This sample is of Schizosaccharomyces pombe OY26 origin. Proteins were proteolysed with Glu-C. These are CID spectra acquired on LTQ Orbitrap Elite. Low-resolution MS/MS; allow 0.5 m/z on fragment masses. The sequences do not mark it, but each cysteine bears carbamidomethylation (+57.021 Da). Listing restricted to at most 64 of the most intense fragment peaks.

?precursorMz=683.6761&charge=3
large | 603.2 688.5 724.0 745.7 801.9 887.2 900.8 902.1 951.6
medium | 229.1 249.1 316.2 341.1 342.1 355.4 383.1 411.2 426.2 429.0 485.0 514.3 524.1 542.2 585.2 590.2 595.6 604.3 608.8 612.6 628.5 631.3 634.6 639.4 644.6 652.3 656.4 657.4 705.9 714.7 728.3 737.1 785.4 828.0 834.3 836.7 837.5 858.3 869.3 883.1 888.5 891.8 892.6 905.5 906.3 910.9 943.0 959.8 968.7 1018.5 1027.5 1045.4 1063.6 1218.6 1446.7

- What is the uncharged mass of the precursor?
  Using (m/z − 1.00728) × 3, the mass is 2048.006 Da.

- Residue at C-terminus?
  E, that is, glutamate.

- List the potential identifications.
  LDSLLDASTFVGRAPEQTE (prob. 99%)

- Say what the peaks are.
  249.1 y2+ | 603.2 y5+ | 887.2 y8+ | 910.9 y17++ | 968.7 y18++ | 229.1 b2+ | 316.2 b3+ | 429.0 b4+ | 542.2 b5+ | 728.3 b7+ | 1063.6 b10+ | 688.5 b13++ | 1446.7 b14+ | 724.0 b14++ | 836.7 b16++ | 900.8 b17++ | 951.6 b18++ | 585.2 y5-H2O+ | 869.3 y8-H2O+ | 608.8 y11-H2O++ | 652.3 y12-H2O++ | 801.9 y15-H2O++ | 858.3 y16-H2O++ | 411.2 b4-H2O+ | 524.1 b5-H2O+ | 1045.4 b10-H2O+ | 714.7 b14-H2O++ | 828.0 b16-H2O++ | 891.8 b17-H2O++ | 514.3 a5+ | 943.0 b18-NH3++ or b18-H2O++ | 604.3 y5+ isotope

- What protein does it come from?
  Adenylosuccinate lyase (ade8, O60105), residues 437 to 455.